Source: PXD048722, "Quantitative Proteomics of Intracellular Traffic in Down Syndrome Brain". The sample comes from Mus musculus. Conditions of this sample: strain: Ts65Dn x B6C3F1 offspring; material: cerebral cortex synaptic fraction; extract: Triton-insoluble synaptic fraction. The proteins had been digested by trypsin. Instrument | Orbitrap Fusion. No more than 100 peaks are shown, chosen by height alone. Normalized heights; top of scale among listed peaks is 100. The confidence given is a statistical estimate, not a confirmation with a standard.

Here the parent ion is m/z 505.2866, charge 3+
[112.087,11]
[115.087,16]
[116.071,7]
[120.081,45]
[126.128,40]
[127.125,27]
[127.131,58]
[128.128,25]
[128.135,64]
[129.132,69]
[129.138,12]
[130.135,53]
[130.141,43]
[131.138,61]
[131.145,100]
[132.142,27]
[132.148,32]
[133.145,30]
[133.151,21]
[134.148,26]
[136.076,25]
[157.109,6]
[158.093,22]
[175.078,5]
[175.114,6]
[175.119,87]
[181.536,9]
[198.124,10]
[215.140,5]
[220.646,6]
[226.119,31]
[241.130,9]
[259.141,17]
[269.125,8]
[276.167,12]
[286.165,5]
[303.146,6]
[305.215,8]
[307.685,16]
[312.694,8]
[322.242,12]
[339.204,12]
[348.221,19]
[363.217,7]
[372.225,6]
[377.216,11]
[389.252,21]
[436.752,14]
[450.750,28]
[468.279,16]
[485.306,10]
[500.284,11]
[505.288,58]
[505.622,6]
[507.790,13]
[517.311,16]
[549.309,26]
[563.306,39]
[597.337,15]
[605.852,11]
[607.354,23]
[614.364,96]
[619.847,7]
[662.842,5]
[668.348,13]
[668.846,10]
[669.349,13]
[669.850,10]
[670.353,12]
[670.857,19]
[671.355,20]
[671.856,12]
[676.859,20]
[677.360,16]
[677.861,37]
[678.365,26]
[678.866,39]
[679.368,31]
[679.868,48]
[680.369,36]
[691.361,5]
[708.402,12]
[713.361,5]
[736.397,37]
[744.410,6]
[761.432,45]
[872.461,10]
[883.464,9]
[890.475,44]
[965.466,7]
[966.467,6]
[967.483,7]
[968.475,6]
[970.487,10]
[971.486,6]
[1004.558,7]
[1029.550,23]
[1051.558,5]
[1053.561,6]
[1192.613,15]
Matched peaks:
ion	m/z
y1 +R	175.12
y2 +T	276.17
y3 +L	389.25
y4 +Q	517.31
y5 +P	614.36
y5^2	307.69
y6 +F	761.43
y7 +E	890.48
b1 +[TMTpro]-Y	468.28
b2^2 +R	312.69
b3^2 +E	377.22
b4^2 +F	450.75
b6^2 +PQ	563.31
b7^2 +L	619.85
y1-H2O	157.11
y1-NH3	158.09
y2-NH3	259.14
y3-NH3	372.23
y4-NH3	500.28
y5-NH3	597.34
y6-NH3	744.41
y7-H2O	872.46
y8-NH3	1029.55
b2-NH3	607.35
b3-NH3	736.40
b4-NH3	883.46
prec^3	505.29
PQ-CO internal	198.12
LT internal	215.14
PQ internal	226.12
PQL internal	339.20
imm(R-NH3)	112.09
imm(F)	120.08
imm(Y)	136.08
whole tag	305.22
reporter ion	126.13
reporter ion	127.13
reporter ion	127.13
reporter ion	128.13
reporter ion	128.14
reporter ion	129.13
reporter ion	129.14
reporter ion	130.14
reporter ion	130.14
reporter ion	131.14
reporter ion	131.15
reporter ion	132.14
reporter ion	132.15
reporter ion	133.15
reporter ion	133.15
reporter ion	134.15
prec^3 isotope	505.62
Candidate: [TMTpro]-YREFPQLTR 0.99
Modified residues: a TMTpro tag on the N-terminus | Mass error: +0.4 ppm | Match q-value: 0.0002 | From protein: NADH dehydrogenase [ubiquinone] 1 beta subcomplex subunit 2, mitochondrial (Ndufb2, Q9CPU2) | Species: Mus musculus | Observed mass: 1512.838 Da | Order not shown by the fragments: none